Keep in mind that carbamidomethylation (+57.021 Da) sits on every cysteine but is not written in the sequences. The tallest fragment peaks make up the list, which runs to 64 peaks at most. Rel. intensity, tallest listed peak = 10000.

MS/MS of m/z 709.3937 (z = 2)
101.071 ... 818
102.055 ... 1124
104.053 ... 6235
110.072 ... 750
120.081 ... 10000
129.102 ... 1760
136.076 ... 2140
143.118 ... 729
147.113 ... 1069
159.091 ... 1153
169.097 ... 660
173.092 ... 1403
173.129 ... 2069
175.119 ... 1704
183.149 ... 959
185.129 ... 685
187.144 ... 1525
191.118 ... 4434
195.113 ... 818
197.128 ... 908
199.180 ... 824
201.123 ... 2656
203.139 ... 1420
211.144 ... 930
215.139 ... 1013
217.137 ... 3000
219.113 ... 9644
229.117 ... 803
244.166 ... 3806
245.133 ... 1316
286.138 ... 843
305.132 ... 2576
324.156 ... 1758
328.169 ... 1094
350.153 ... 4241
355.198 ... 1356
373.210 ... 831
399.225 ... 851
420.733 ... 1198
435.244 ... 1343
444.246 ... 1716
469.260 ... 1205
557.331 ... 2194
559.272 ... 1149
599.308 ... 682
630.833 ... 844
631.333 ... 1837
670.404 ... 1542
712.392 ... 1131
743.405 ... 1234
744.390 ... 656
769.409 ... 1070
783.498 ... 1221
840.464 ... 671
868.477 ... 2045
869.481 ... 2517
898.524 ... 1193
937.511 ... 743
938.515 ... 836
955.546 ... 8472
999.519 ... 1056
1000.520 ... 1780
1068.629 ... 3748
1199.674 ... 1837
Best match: FAMLGDLIIAEPK 0.35 or FAMLGDLILAEPK 0.30 or FAMLGDIIIAEPK 0.30
Measured neutral mass: 1416.773 Da
Assigned peaks for the leading candidate:
- 102.06: imm(E)
- 104.05: imm(M)
- 120.08: imm(F)
- 129.10: y1-H2O
- 147.11: y1
- 185.13: internal-IA
- 191.12: a2
- 201.12: internal-DL-CO
- 217.14: internal-ML-CO
- 219.11: b2
- 229.12: internal-DL
- 244.17: y2
- 245.13: internal-ML
- 286.14: internal-LGD
- 350.15: b3
- 355.20: y3-H2O
- 373.21: y3
- 399.23: internal-LGDL
- 444.25: y4
- 557.33: y5
- 783.50: y7
- 898.52: y8
- 938.52: y9-NH3
- 955.55: y9
- 1068.63: y10
- 1199.67: y11

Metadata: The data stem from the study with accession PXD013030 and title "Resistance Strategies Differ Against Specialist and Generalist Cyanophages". Sample conditions: organism: Synechococcus; treatment: cyanophage infection. The proteins were cleaved with trypsin. Spectra from Q Exactive, fragmentation method HCD.